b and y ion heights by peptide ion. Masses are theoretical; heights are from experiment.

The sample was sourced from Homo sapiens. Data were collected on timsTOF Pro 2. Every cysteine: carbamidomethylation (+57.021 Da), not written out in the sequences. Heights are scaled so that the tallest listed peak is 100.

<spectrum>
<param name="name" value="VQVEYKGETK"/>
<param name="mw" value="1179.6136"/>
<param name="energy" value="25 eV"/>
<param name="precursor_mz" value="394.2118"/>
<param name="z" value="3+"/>
<ms2>
<p x="363.195" y="71.0" assignment="y6(2+)"/>
<p x="427.716" y="50.3" assignment="y7(2+)"/>
<p x="434.225" y="48.1" assignment="y4"/>
<p x="456.245" y="83.6" assignment="b4"/>
<p x="467.237" y="72.7" assignment="b8(2+)"/>
<p x="477.251" y="100.0" assignment="y8(2+)"/>
<p x="541.280" y="82.5" assignment="y9(2+)"/>
<p x="562.320" y="97.8" assignment="y5"/>
<p x="725.383" y="41.0" assignment="y6"/>
<p x="854.425" y="70.5" assignment="y7"/>
<p x="953.494" y="86.9" assignment="y8"/>
</ms2>
</spectrum>

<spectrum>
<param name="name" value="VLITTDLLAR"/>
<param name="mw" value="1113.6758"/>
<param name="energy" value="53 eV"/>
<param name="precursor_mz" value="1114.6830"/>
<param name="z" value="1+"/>
<ms2>
<p x="472.324" y="100.0" assignment="y4"/>
<p x="587.351" y="60.0" assignment="y5"/>
<p x="643.366" y="97.4" assignment="b6"/>
<p x="756.450" y="53.6" assignment="b7"/>
<p x="869.534" y="60.6" assignment="b8"/>
</ms2>
</spectrum>

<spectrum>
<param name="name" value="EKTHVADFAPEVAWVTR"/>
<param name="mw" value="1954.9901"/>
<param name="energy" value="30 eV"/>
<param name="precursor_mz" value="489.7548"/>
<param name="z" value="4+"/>
<ms2>
<p x="375.235" y="75.8" assignment="y3"/>
<p x="391.196" y="63.6" assignment="b7(2+)"/>
<p x="496.251" y="49.9" assignment="b4"/>
<p x="500.248" y="52.5" assignment="b9(2+)"/>
<p x="548.775" y="36.5" assignment="b10(2+)"/>
<p x="561.314" y="100.0" assignment="y4"/>
<p x="595.320" y="18.1" assignment="b5"/>
<p x="632.352" y="50.7" assignment="y5"/>
<p x="666.357" y="30.6" assignment="b6"/>
<p x="731.420" y="30.9" assignment="y6"/>
<p x="781.384" y="27.7" assignment="b7"/>
<p x="860.462" y="17.8" assignment="y7"/>
<p x="928.452" y="37.6" assignment="b8"/>
<p x="999.489" y="15.5" assignment="b9"/>
<p x="1225.585" y="16.0" assignment="b11"/>
</ms2>
</spectrum>

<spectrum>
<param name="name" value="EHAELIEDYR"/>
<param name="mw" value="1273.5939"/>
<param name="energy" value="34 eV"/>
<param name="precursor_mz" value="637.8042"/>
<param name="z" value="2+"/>
<ms2>
<p x="267.109" y="47.4" assignment="b2"/>
<p x="338.182" y="100.0" assignment="y2"/>
<p x="582.252" y="30.1" assignment="y4"/>
<p x="693.357" y="41.4" assignment="b6"/>
<p x="695.336" y="64.3" assignment="y5"/>
<p x="808.420" y="37.4" assignment="y6"/>
<p x="937.426" y="37.7" assignment="b8"/>
<p x="937.463" y="10.8" assignment="y7"/>
<p x="1008.500" y="31.3" assignment="y8"/>
</ms2>
</spectrum>

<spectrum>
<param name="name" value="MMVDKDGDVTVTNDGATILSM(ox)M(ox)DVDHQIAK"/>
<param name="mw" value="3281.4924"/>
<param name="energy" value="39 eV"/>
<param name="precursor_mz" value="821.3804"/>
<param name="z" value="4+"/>
<ms2>
<p x="331.234" y="55.5" assignment="y3"/>
<p x="446.681" y="92.8" assignment="b8(2+)"/>
<p x="459.293" y="83.7" assignment="y4"/>
<p x="546.739" y="61.2" assignment="b10(2+)"/>
<p x="596.352" y="73.2" assignment="y5"/>
<p x="605.279" y="42.6" assignment="b5"/>
<p x="610.276" y="87.5" assignment="y10(2+)"/>
<p x="710.334" y="75.1" assignment="y12(2+)"/>
<p x="817.400" y="53.6" assignment="y14(2+)"/>
<p x="881.429" y="80.9" assignment="y16(2+)"/>
<p x="892.354" y="56.0" assignment="b8"/>
<p x="925.474" y="43.1" assignment="y8"/>
<p x="938.943" y="79.0" assignment="y17(2+)"/>
<p x="991.422" y="50.7" assignment="b9"/>
<p x="995.964" y="100.0" assignment="y18(2+)"/>
<p x="1046.488" y="4.8" assignment="y19(2+)"/>
<p x="1092.470" y="39.7" assignment="b10"/>
<p x="1096.022" y="81.3" assignment="y20(2+)"/>
<p x="1191.538" y="12.0" assignment="b11"/>
<p x="1282.104" y="33.0" assignment="y24(2+)"/>
<p x="1306.577" y="4.8" assignment="y11"/>
</ms2>
</spectrum>

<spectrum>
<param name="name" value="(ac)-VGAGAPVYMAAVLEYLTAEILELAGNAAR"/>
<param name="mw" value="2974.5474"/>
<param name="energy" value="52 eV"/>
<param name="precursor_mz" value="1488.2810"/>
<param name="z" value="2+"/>
<ms2>
<p x="246.156" y="28.8" assignment="y2"/>
<p x="317.193" y="76.1" assignment="y3"/>
<p x="431.236" y="25.9" assignment="y4"/>
<p x="488.258" y="59.1" assignment="y5"/>
<p x="559.295" y="100.0" assignment="y6"/>
<p x="672.379" y="68.8" assignment="y7"/>
<p x="801.421" y="55.7" assignment="y8"/>
<p x="914.505" y="61.9" assignment="y9"/>
<p x="1027.589" y="45.1" assignment="y10"/>
<p x="1156.632" y="33.9" assignment="y11"/>
<p x="1227.669" y="39.8" assignment="y12"/>
</ms2>
</spectrum>

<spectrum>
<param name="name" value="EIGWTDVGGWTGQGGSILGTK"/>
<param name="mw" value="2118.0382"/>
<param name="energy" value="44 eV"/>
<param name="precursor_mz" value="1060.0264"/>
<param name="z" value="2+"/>
<ms2>
<p x="300.155" y="50.9" assignment="b3"/>
<p x="418.266" y="84.9" assignment="y4"/>
<p x="531.350" y="100.0" assignment="y5"/>
<p x="587.282" y="73.9" assignment="b5"/>
<p x="618.382" y="79.4" assignment="y6"/>
<p x="702.309" y="48.5" assignment="b6"/>
<p x="732.425" y="90.9" assignment="y8"/>
<p x="801.378" y="57.6" assignment="b7"/>
<p x="860.484" y="41.2" assignment="y9"/>
<p x="917.505" y="63.0" assignment="y10"/>
<p x="1018.553" y="36.4" assignment="y11"/>
<p x="1101.500" y="6.1" assignment="b10"/>
<p x="1204.632" y="30.9" assignment="y12"/>
<p x="1318.675" y="27.9" assignment="y14"/>
</ms2>
</spectrum>

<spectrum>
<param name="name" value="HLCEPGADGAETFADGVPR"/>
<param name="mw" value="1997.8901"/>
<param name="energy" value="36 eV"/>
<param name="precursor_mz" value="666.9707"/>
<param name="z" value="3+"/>
<ms2>
<p x="251.150" y="40.7" assignment="b2"/>
<p x="272.172" y="25.5" assignment="y2"/>
<p x="371.240" y="25.0" assignment="y3"/>
<p x="381.201" y="7.8" assignment="y7(2+)"/>
<p x="411.181" y="15.6" assignment="b3"/>
<p x="428.262" y="100.0" assignment="y4"/>
<p x="431.725" y="35.4" assignment="y8(2+)"/>
<p x="440.685" y="23.5" assignment="b8(2+)"/>
<p x="469.195" y="27.0" assignment="b9(2+)"/>
<p x="496.246" y="1.8" assignment="y9(2+)"/>
<p x="504.714" y="38.6" assignment="b10(2+)"/>
<p x="540.224" y="29.8" assignment="b4"/>
<p x="543.289" y="38.6" assignment="y5"/>
<p x="569.235" y="35.9" assignment="b11(2+)"/>
<p x="614.326" y="66.7" assignment="y6"/>
<p x="619.759" y="21.4" assignment="b12(2+)"/>
<p x="637.276" y="17.4" assignment="b5"/>
<p x="653.307" y="14.4" assignment="y13(2+)"/>
<p x="694.298" y="20.5" assignment="b6"/>
<p x="761.394" y="53.3" assignment="y7"/>
<p x="765.335" y="22.9" assignment="b7"/>
<p x="862.442" y="24.3" assignment="y8"/>
<p x="880.362" y="23.3" assignment="b8"/>
<p x="937.383" y="9.6" assignment="b9"/>
<p x="991.484" y="13.1" assignment="y9"/>
<p x="1008.420" y="4.3" assignment="b10"/>
<p x="1119.543" y="11.3" assignment="y11"/>
<p x="1137.463" y="16.2" assignment="b11"/>
<p x="1238.511" y="11.1" assignment="b12"/>
</ms2>
</spectrum>

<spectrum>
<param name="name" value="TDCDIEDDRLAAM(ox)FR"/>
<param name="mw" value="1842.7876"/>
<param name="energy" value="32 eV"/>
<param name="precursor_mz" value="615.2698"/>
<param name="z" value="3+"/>
<ms2>
<p x="217.082" y="10.0" assignment="b2"/>
<p x="270.634" y="3.6" assignment="y4(2+)"/>
<p x="322.187" y="6.5" assignment="y2"/>
<p x="377.113" y="10.6" assignment="b3"/>
<p x="440.745" y="21.8" assignment="y7(2+)"/>
<p x="469.223" y="7.1" assignment="y3"/>
<p x="492.139" y="19.2" assignment="b4"/>
<p x="498.258" y="30.5" assignment="y8(2+)"/>
<p x="540.260" y="16.0" assignment="y4"/>
<p x="555.772" y="33.3" assignment="y9(2+)"/>
<p x="605.224" y="12.0" assignment="b5"/>
<p x="611.297" y="3.6" assignment="y5"/>
<p x="617.256" y="5.5" assignment="b10(2+)"/>
<p x="620.293" y="82.4" assignment="y10(2+)"/>
<p x="676.835" y="49.5" assignment="y11(2+)"/>
<p x="724.381" y="14.6" assignment="y6"/>
<p x="734.266" y="9.6" assignment="b6"/>
<p x="734.348" y="81.2" assignment="y12(2+)"/>
<p x="814.364" y="100.0" assignment="y13(2+)"/>
<p x="849.293" y="7.4" assignment="b7"/>
<p x="871.877" y="55.9" assignment="y14(2+)"/>
<p x="880.482" y="8.5" assignment="y7"/>
<p x="964.320" y="6.1" assignment="b8"/>
</ms2>
</spectrum>

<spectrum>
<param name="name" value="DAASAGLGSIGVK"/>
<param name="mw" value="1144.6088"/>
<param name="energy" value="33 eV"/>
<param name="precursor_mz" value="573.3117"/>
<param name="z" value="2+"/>
<ms2>
<p x="258.108" y="87.6" assignment="b3"/>
<p x="303.203" y="64.5" assignment="y3"/>
<p x="416.287" y="48.9" assignment="y4"/>
<p x="473.199" y="62.4" assignment="b6"/>
<p x="503.319" y="62.9" assignment="y5"/>
<p x="560.340" y="91.9" assignment="y6"/>
<p x="673.424" y="64.5" assignment="y7"/>
<p x="730.446" y="62.9" assignment="y8"/>
<p x="801.483" y="100.0" assignment="y9"/>
<p x="888.515" y="90.9" assignment="y10"/>
<p x="900.442" y="77.4" assignment="b11"/>
<p x="959.552" y="65.0" assignment="y11"/>
</ms2>
</spectrum>

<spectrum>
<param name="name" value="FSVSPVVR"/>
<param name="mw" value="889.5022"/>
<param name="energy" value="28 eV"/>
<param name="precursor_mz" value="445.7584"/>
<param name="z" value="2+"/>
<ms2>
<p x="235.108" y="8.2" assignment="b2"/>
<p x="274.187" y="4.9" assignment="y2"/>
<p x="334.176" y="11.0" assignment="b3"/>
<p x="373.256" y="6.6" assignment="y3"/>
<p x="421.208" y="4.3" assignment="b4"/>
<p x="470.309" y="38.0" assignment="y4"/>
<p x="518.261" y="4.4" assignment="b5"/>
<p x="557.341" y="75.2" assignment="y5"/>
<p x="617.329" y="4.3" assignment="b6"/>
<p x="656.409" y="100.0" assignment="y6"/>
<p x="743.441" y="49.6" assignment="y7"/>
</ms2>
</spectrum>

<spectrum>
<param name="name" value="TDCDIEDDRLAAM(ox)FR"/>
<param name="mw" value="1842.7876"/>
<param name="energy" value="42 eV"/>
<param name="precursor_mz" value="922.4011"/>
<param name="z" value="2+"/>
<ms2>
<p x="492.139" y="42.8" assignment="b4"/>
<p x="540.260" y="59.9" assignment="y4"/>
<p x="605.224" y="100.0" assignment="b5"/>
<p x="611.297" y="68.4" assignment="y5"/>
<p x="724.381" y="48.7" assignment="y6"/>
<p x="734.266" y="79.6" assignment="b6"/>
<p x="849.293" y="49.3" assignment="b7"/>
<p x="880.482" y="78.3" assignment="y7"/>
<p x="964.320" y="59.2" assignment="b8"/>
<p x="995.509" y="79.0" assignment="y8"/>
<p x="1120.421" y="60.5" assignment="b9"/>
</ms2>
</spectrum>

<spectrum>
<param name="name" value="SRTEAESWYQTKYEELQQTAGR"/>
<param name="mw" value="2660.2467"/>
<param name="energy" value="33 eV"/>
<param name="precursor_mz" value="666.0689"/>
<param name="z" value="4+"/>
<ms2>
<p x="232.140" y="23.7" assignment="y2"/>
<p x="303.178" y="50.6" assignment="y3"/>
<p x="404.225" y="100.0" assignment="y4"/>
<p x="474.231" y="39.6" assignment="b4"/>
<p x="532.284" y="90.8" assignment="y5"/>
<p x="545.268" y="30.9" assignment="b5"/>
<p x="555.746" y="37.0" assignment="b9(2+)"/>
<p x="660.342" y="56.3" assignment="y6"/>
<p x="670.299" y="48.6" assignment="b11(2+)"/>
<p x="674.310" y="66.2" assignment="b6"/>
<p x="712.362" y="53.2" assignment="y12(2+)"/>
<p x="734.347" y="18.5" assignment="b12(2+)"/>
<p x="761.342" y="24.3" assignment="b7"/>
<p x="773.426" y="26.0" assignment="y7"/>
<p x="776.392" y="45.4" assignment="y13(2+)"/>
<p x="857.923" y="58.1" assignment="y14(2+)"/>
<p x="880.400" y="50.6" assignment="b14(2+)"/>
<p x="944.921" y="39.9" assignment="b15(2+)"/>
<p x="947.422" y="34.1" assignment="b8"/>
<p x="950.963" y="37.9" assignment="y15(2+)"/>
<p x="1001.463" y="26.3" assignment="b16(2+)"/>
<p x="1031.512" y="30.3" assignment="y9"/>
<p x="1110.485" y="23.1" assignment="b9"/>
<p x="1194.575" y="20.8" assignment="y10"/>
<p x="1339.591" y="19.4" assignment="b11"/>
<p x="1423.718" y="25.4" assignment="y12"/>
</ms2>
</spectrum>

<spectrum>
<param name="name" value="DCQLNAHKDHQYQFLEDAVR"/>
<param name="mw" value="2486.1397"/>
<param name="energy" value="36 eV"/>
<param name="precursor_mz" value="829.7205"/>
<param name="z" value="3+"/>
<ms2>
<p x="345.224" y="65.2" assignment="y3"/>
<p x="404.123" y="72.7" assignment="b3"/>
<p x="460.251" y="52.7" assignment="y4"/>
<p x="517.208" y="75.1" assignment="b4"/>
<p x="589.294" y="70.2" assignment="y5"/>
<p x="674.297" y="89.1" assignment="b11(2+)"/>
<p x="702.378" y="100.0" assignment="y6"/>
<p x="755.828" y="77.1" assignment="b12(2+)"/>
<p x="824.908" y="59.7" assignment="y13(2+)"/>
<p x="849.446" y="87.1" assignment="y7"/>
<p x="893.392" y="35.3" assignment="b14(2+)"/>
<p x="928.956" y="58.2" assignment="y15(2+)"/>
<p x="977.505" y="63.7" assignment="y8"/>
<p x="985.977" y="45.3" assignment="y16(2+)"/>
<p x="1042.519" y="34.3" assignment="y17(2+)"/>
<p x="1071.969" y="13.9" assignment="b17(2+)"/>
<p x="1106.548" y="19.4" assignment="y18(2+)"/>
<p x="1140.568" y="44.8" assignment="y9"/>
<p x="1268.627" y="45.3" assignment="y10"/>
</ms2>
</spectrum>